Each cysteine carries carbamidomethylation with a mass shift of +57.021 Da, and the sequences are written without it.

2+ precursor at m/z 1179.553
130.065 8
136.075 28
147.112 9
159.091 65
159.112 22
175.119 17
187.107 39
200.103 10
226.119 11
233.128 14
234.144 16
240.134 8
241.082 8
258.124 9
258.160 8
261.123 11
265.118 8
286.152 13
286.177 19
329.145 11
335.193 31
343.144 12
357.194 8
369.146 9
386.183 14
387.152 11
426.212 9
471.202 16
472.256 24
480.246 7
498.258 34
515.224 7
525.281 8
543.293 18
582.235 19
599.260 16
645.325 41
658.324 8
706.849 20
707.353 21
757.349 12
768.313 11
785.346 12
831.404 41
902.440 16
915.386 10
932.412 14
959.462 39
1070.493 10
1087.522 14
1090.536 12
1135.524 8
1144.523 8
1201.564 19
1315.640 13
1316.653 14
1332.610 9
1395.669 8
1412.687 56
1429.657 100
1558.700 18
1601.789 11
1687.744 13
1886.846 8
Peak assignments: 136.075 is imm. Y, 147.112 is y1, 159.091 is imm. W, 159.112 is a2, 187.107 is b2, 200.103 is internal-AQ, 234.144 is y2, 258.124 is internal-WA, 265.118 is internal-YT, 286.177 is b3, 329.145 is internal-AQE, 335.193 is y3, 343.144 is internal-PMN, 357.194 is internal-VWA, 386.183 is internal-WAQ, 387.152 is internal-QEE, 471.202 is internal-PMNQ, 472.256 is b4, 480.246 is y4-H2O, 498.258 is y4, 515.224 is internal-WAQE, 525.281 is b5-H2O, 543.293 is b5, 599.260 is internal-PMNQGA, 645.325 is y5, 831.404 is y6, 902.440 is y7, 959.462 is y8, 1070.493 is y9-NH3, 1087.522 is y9, 1201.564 is y10, 1332.610 is y11, 1429.657 is y12, 1558.700 is y13, 1687.744 is y14, 1886.846 is y16
Leading candidate: SVVWAQEEPMNQGAWFYTSK
ID confidence: 99%
Next best: nothing close
Share of listed intensity explained: 67%; Backbone bonds with an ion: 18 of 19; Protein: 2-oxoglutarate dehydrogenase, mitochondrial (TGME49_244200, S8F732); Taxon: Toxoplasma gondii; Measured neutral mass: 2357.091 Da; Residues the ladder does not order: S1-V2

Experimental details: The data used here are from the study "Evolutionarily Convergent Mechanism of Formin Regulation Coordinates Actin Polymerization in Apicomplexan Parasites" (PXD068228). Taxon: Toxoplasma gondii ME49. The study asks how formin 1 (FRM1) in Toxoplasma gondii is positioned at the parasite apex and regulated during the switch from intracellular replication to motility. Proteins bound to beads, likely co-purifying with FRM1, were identified by mass spectrometry; this revealed a complex with a protein methyltransferase. Sample details: strain: ME49; extract: in-gel tryptic digest. Protease used: trypsin. MS/MS acquired on Orbitrap Eclipse.